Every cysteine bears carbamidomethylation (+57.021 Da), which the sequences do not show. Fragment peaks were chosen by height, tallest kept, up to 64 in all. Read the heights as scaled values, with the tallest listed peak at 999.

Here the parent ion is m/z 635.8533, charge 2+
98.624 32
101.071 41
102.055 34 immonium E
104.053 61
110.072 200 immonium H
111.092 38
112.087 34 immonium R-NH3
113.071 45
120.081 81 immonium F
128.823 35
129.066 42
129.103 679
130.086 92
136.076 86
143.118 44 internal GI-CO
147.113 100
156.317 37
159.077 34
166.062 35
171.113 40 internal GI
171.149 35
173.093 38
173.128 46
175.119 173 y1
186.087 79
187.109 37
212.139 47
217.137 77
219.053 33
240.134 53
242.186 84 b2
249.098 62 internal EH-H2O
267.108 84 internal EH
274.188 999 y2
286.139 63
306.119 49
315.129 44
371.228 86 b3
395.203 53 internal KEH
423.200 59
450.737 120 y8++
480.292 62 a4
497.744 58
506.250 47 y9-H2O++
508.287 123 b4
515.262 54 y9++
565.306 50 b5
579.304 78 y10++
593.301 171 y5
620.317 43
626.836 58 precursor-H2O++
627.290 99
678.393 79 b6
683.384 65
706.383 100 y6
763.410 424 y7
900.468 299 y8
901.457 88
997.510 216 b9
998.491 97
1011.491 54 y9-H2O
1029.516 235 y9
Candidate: LKEHGIGFDVR (0.99)
Mods: none
Elemental formula: C57H91N17O16
Theoretical neutral mass: 1269.6830 Da
Precursor error: +7.1 ppm
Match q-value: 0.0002
Protein: PTS system mannose-specific EIIAB component (ANACAC_03618, B0MJ13)
Protein's organism: Anaerostipes caccae
Neutral mass: 1269.692 Da
Order not shown by the fragments: G7-D9

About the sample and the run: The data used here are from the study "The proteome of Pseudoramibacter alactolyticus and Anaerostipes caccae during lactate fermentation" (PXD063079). The study's record names Anaerostipes caccae and Pseudoramibacter alactolyticus. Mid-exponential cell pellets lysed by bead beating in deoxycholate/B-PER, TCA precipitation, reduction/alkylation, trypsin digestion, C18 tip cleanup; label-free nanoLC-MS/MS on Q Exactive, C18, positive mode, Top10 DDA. Experimental condition: material: cells; time: mid-exponential phase. Cleaved with trypsin. Fragmentation by HCD; spectra measured on Q Exactive.